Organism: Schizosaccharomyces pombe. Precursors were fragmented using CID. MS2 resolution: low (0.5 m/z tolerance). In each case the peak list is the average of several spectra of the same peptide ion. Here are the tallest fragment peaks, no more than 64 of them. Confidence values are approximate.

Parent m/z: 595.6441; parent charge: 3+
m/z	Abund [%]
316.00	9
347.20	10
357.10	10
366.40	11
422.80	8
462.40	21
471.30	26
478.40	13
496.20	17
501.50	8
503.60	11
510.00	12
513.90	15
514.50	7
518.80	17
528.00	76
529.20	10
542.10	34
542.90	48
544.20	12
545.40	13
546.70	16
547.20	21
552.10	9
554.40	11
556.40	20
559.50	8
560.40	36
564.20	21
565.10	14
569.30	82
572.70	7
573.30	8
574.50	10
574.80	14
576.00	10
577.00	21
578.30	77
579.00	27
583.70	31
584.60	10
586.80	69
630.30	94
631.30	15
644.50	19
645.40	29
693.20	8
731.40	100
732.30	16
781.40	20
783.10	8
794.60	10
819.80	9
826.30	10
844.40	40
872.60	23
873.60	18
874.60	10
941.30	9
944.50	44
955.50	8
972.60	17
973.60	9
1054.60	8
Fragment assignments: 347.20 -> b8++; 366.40 -> y6++; 422.80 -> y7++; 462.40 -> b10-H2O++; 471.30 -> b10++; 496.20 -> y8++; 528.00 -> b11++; 546.70 -> y9++; 569.30 -> b12-H2O++; 578.30 -> b12++; 630.30 -> y5; 631.30 -> y5 isotope; 693.20 -> b8; 731.40 -> y6; 732.30 -> y6 isotope; 794.60 -> b9; 844.40 -> y7; 941.30 -> b10; 1054.60 -> b11
Putative peptide: AGHTGVAVTFITPEQEK [strong]
Mods: none
Elemental formula: C79H125N21O26
Intensity explained: 45%
Backbone bonds with an ion: 5 of 16
Organism: Schizosaccharomyces pombe
Stretches of unproven order: A1-V8, P13-K17